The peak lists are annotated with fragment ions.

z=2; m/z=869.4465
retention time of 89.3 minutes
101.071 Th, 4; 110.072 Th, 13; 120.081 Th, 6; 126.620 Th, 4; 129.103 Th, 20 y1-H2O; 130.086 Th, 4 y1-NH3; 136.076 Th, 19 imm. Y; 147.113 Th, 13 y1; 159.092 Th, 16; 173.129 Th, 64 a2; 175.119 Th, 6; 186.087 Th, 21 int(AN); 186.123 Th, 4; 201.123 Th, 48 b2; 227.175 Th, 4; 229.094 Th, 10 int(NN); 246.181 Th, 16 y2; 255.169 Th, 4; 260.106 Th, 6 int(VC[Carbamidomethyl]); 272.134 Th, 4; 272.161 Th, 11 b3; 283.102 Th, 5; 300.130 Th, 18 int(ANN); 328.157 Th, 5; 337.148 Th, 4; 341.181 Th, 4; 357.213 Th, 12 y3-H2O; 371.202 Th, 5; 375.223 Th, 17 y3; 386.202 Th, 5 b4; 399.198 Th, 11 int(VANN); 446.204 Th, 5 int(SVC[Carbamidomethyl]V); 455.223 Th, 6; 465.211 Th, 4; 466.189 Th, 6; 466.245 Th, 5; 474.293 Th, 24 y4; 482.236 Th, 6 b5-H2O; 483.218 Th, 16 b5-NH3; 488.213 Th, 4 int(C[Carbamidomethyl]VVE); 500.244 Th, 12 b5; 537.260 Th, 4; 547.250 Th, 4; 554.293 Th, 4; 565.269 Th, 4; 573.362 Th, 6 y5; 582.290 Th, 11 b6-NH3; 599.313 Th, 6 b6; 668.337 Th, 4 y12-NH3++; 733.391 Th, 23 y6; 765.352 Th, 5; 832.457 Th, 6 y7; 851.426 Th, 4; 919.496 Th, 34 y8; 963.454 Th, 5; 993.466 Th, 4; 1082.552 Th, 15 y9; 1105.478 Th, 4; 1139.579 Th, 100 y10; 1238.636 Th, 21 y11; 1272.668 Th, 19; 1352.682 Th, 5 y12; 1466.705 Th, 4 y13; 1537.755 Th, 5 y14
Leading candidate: TVANNVGYSVC[Carbamidomethyl]VVEVK
Posterior probability: 0.99
Close rivals: n/a
Chemical formula: C75H124N20O25S
Calculated monoisotopic mass: 1736.8767 Da
Explained intensity: 79%
Bonds covered: 14 of 15
Protein match: V-set and immunoglobulin domain-containing protein 8 (VSIG8, P0DPA2)
Protein positions: 240-255
Neutral mass: 1736.878 Da

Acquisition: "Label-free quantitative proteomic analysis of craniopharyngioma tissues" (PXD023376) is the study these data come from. Species: Homo sapiens. Frozen tumor tissue digested with trypsin; label-free nanoLC-MS/MS on Ultimate 3000 RSLC with EASY-Spray C18 50 cm column coupled to Q Exactive Plus, data-dependent top-15 HCD acquisition. Experimental condition: material: tumor tissue; clinical group: adamantinomatous craniopharyngioma. The enzyme used for digestion was trypsin. Instrument used: Q Exactive Plus. Fragmentation used: HCD.